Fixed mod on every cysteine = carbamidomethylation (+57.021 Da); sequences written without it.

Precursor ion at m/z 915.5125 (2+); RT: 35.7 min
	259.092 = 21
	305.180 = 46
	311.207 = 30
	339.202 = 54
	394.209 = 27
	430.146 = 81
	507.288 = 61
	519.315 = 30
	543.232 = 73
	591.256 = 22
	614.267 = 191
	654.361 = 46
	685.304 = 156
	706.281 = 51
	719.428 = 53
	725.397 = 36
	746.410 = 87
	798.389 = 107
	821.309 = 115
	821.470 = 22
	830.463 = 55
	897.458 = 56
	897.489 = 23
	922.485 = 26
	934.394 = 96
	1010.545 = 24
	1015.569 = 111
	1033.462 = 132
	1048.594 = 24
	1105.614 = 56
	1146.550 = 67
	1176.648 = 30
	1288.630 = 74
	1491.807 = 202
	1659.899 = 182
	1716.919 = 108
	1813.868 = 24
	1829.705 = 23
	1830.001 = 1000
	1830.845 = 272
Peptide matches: unidentified
Neutral mass: 1829.010 Da

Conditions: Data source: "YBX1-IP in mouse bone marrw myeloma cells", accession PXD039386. The sample is from Mus musculus. The sample: material: bone marrow myeloma cells; treatment: immunoprecipitation with anti-YBX1 antibody; extract: YBX1 immunoprecipitate, in-gel trypsin digest. Protease for the digest: trypsin. The instrument in this experiment was Q Exactive HF; ions were fragmented by CID.